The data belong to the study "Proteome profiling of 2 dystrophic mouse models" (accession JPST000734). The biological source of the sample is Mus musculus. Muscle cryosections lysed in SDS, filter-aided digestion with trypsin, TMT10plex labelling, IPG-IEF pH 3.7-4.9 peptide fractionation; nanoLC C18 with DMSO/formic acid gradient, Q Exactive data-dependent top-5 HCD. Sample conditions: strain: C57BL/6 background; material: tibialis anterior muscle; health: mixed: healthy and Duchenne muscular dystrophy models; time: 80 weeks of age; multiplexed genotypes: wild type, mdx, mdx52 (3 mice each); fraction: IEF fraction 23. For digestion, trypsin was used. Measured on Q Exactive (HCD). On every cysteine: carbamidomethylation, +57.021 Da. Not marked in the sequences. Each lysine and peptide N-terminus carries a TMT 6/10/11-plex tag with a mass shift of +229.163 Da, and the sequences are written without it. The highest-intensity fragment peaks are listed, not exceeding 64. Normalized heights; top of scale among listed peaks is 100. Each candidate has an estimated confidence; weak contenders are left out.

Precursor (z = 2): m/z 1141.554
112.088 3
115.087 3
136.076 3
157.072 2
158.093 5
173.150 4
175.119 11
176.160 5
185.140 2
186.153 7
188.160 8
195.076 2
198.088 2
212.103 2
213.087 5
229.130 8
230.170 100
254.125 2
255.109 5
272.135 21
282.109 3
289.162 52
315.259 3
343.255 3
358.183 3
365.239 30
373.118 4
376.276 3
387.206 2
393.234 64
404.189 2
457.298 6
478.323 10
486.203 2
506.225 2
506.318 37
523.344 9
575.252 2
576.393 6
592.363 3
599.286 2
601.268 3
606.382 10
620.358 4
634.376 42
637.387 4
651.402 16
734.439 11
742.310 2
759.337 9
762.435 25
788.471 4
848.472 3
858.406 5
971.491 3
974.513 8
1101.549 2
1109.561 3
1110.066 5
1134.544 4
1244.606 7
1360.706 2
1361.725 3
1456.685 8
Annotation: 175.119 y1; 289.162 y2; 404.189 y3; 393.234 b1; 506.318 b2; 634.376 b3; 762.435 b4; 974.513 b6; 1134.544 b7; 1360.706 b9; 158.093 y1-NH3; 272.135 y2-NH3; 601.268 y5-CH4SO; 759.337 y7-CH4SO; 858.406 y8-CH4SO; 971.491 y9-CH4SO; 1244.606 y11-CH4SO; 1456.685 y13-CH4SO; 365.239 a1; 478.323 a2; 606.382 a3; 734.439 a4; 1109.561 parent-CH4SO 2+; 213.087 internal PD; 373.118 internal PDC; 387.206 internal CLL; 486.203 internal PDCL; 599.286 internal PDCLL; 112.088 imm. R-NH3; 136.076 imm. Y; 230.170 cleaved tag; 1110.066 parent-CH4SO 2+ M+1
Peptide matches: {"YLQQPDCLLVGTNM[Oxidation]DNR": "90%"}
Chemical formula: C93[13C]4H157N26[15N]O32S2
Calculated mass: 2281.1034 Da
Matched intensity: 79%
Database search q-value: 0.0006
Protein match: Glycerol-3-phosphate phosphatase (Pgp, Q8CHP8)
Residues: 187-203
Organism: Mus musculus
Neutral mass: 2281.093 Da